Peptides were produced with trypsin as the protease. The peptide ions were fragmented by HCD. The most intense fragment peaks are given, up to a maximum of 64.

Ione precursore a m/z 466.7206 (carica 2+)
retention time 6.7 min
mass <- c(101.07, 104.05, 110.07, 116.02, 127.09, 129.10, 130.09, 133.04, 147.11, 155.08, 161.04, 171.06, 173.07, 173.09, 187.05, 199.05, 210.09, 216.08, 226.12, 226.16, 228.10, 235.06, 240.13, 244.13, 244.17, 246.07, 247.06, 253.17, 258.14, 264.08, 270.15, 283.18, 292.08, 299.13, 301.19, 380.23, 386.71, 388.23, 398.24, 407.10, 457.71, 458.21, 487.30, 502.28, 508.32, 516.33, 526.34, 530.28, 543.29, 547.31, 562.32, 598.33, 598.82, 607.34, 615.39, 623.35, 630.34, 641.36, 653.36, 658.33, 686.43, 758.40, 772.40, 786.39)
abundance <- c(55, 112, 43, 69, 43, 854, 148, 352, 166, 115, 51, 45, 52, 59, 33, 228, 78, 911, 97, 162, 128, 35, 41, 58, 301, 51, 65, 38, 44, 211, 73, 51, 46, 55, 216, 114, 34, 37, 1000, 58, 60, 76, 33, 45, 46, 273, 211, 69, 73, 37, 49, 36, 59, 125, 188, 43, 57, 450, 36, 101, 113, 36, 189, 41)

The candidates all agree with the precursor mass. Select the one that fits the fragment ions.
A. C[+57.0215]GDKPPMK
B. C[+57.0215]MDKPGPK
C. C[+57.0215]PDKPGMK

The answer is B.

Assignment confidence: 0.99
Fragment assignments: {"immonium M": 104.05, "internal PG-CO": 127.09, "y1-H2O": 129.10, "y1-NH3": 130.09, "a1": 133.04, "y1": 147.11, "internal PG": 155.08, "y2-H2O": 226.16, "internal DK": 244.13, "y2": 244.17, "a2": 264.08, "y3-H2O": 283.18, "b2": 292.08, "y3": 301.19, "y4-H2O": 380.23, "y7²⁺": 386.71, "y4": 398.24, "b3": 407.10, "prec-H2O²⁺": 457.71, "prec-NH3²⁺": 458.21, "y5": 526.34, "y6-H2O": 623.35, "y6": 641.36, "y7": 772.40}